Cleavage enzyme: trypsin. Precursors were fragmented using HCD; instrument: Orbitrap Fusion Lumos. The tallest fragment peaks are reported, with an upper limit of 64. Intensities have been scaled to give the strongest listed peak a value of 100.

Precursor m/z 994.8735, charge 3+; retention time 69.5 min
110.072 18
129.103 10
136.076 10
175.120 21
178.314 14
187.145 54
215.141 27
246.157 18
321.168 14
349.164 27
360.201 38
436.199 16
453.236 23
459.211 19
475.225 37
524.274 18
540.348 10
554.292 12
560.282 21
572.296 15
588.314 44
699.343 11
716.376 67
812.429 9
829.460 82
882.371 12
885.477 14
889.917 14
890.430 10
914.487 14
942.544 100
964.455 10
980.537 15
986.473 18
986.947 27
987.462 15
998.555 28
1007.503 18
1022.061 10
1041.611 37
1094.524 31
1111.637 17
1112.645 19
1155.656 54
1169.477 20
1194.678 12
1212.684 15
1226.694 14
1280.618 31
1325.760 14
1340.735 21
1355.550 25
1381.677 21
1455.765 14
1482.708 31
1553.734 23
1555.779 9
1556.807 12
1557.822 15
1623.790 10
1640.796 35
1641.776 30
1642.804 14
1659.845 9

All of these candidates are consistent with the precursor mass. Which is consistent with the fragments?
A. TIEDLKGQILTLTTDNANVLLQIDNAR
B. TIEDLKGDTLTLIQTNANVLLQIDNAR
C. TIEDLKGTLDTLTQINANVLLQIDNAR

A, namely TIEDLKGQILTLTTDNANVLLQIDNAR. Matched b and y ions per candidate: 22 for A, 16 for B and 16 for C.

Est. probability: 99%
Fragment assignments: y1 175.120, a2 187.145, b2 215.141, y2 246.157, y3 360.201, b4 459.211, y4 475.225, b5-H2O 554.292, b5 572.296, y5 588.314, y6-NH3 699.343, y6 716.376, y7-NH3 812.429, y7 829.460, b8 885.477, b17 2+ 914.487, y8 942.544, b9-H2O 980.537, b9 998.555, y9 1041.611, b10 1111.637, b10 iso1 1112.645, y10 1155.656, b11-H2O 1194.678, b11 1212.684, y11 1226.694, y12 1340.735, y13 1455.765, y14 1556.807, y14 iso1 1557.822